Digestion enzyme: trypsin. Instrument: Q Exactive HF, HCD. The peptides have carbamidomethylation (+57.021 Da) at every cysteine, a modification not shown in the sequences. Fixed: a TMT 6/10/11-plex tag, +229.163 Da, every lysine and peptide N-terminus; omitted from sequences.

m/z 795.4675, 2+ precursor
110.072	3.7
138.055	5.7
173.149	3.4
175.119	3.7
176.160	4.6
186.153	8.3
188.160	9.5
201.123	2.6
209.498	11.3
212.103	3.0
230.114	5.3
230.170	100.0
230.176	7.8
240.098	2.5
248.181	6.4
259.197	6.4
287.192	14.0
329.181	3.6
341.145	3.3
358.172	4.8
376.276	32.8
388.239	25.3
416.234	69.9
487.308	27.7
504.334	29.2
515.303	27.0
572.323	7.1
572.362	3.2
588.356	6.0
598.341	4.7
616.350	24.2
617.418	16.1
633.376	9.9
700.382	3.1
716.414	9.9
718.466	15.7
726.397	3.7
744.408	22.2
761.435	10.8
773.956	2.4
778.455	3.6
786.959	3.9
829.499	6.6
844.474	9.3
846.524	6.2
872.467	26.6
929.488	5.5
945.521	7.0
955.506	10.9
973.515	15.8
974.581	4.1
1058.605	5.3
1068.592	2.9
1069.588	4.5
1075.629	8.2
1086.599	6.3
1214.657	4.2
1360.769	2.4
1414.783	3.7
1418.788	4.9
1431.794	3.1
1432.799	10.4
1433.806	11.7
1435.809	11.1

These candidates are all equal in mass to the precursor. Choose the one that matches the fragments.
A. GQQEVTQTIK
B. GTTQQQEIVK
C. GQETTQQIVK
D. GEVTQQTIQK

Choice D, GEVTQQTIQK.

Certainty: 99%
Ion assignments:
internal-VT: 201.123
internal-TQ-H2O: 212.103
internal-TQ: 230.114
tag ion: 230.170
a1: 259.197
b1: 287.192
internal-VTQ: 329.181
internal-TQQ: 358.172
y1: 376.276
a2: 388.239
b2: 416.234
a3: 487.308
y2: 504.334
b3: 515.303
a4: 588.356
b4-H2O: 598.341
b4: 616.350
y3: 617.418
a5: 716.414
y4: 718.466
b5-H2O: 726.397
b5: 744.408
prec-NH3^2: 786.959
y5-NH3: 829.499
a6: 844.474
y5: 846.524
b6: 872.467
a7: 945.521
b7-H2O: 955.506
b7: 973.515
y6: 974.581
y7-NH3: 1058.605
b8-H2O: 1068.592
y7: 1075.629
b8: 1086.599
b9: 1214.657